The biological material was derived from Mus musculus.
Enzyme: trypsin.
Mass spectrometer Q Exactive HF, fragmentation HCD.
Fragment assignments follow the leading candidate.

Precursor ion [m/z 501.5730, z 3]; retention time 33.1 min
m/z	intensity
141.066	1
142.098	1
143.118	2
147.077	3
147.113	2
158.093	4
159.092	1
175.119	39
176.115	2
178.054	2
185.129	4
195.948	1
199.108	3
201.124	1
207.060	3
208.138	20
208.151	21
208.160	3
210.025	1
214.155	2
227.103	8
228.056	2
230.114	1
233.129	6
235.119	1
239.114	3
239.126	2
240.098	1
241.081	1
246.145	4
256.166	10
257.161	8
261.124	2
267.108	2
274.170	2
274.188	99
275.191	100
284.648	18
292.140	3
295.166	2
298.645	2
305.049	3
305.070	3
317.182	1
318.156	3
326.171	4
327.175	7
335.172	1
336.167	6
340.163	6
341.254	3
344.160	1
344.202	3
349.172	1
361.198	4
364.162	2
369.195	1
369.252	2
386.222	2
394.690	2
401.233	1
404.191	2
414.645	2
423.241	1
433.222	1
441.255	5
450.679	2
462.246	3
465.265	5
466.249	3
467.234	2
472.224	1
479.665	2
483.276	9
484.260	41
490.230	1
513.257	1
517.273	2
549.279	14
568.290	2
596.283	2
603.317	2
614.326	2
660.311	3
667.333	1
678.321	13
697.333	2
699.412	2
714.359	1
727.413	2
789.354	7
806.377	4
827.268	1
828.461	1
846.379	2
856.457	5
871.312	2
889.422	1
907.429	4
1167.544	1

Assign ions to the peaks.
mz,ion
158.093,y1-17
159.092,imm W
175.119,y1
199.108,b2
298.645,b5^2+
318.156,b3-18
336.167,b3
340.163,b6-18^2+
349.172,b6^2+
361.198,y2
394.690,y6-18^2+
404.191,b7-18^2+
433.222,b4
462.246,y3
490.230,int PYTQ
549.279,y4
568.290,a5
596.283,b5
660.311,y5-18
678.321,y5
697.333,b6
789.354,y6-17
806.377,y6
889.422,y7-18
907.429,y7
1167.544,y9

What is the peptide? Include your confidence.
PTHPYTQESTWR (almost certain)

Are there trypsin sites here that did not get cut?
No site was missed.

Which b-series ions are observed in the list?
b2, b3, b4, b5 and b6.

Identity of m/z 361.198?
m/z 361.198 is identified as y2, representing the last 2 residues (WR), charge 1+.

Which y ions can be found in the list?
y1, y2, y3, y4, y5, y6, y7 and y9.